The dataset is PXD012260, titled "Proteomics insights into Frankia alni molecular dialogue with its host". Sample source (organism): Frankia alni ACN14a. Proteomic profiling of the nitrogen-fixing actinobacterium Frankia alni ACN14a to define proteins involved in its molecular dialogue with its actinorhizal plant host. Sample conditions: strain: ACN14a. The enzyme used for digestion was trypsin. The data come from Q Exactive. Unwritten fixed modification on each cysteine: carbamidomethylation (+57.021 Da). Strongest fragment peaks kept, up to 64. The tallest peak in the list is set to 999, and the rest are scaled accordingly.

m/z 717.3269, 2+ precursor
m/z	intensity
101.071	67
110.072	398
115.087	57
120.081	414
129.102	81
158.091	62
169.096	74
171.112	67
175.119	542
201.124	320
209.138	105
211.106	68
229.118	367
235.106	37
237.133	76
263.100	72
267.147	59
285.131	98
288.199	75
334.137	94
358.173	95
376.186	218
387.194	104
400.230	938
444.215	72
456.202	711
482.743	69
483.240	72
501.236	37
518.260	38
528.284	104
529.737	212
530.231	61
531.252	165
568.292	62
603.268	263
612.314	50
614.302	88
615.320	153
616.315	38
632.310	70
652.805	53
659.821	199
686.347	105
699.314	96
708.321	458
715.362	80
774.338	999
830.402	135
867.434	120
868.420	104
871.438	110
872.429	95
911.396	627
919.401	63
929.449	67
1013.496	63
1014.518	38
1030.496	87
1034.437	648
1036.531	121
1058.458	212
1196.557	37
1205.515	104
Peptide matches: {"EVFFHGGESGPDR": "almost certain, 99%"}
PTMs: none; Formula: C63H88N18O21; Matched intensity: 56%; Bond coverage: 9 of 12; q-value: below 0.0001; Taxon: Frankia alni; Precursor neutral mass: 1432.639 Da
Fragment matches:
175.119  y1
387.194  y3
444.215  y4
531.252  y5
774.338  y8
911.396  y9
456.202  y9++
1058.458  y10
529.737  y10++
603.268  y11++
652.805  y12++
229.118  b2
376.186  b3
158.091  y1-NH3
211.106  b2-H2O
358.173  b3-H2O
201.124  a2
708.321  p-H2O++
110.072  imm H
120.081  imm F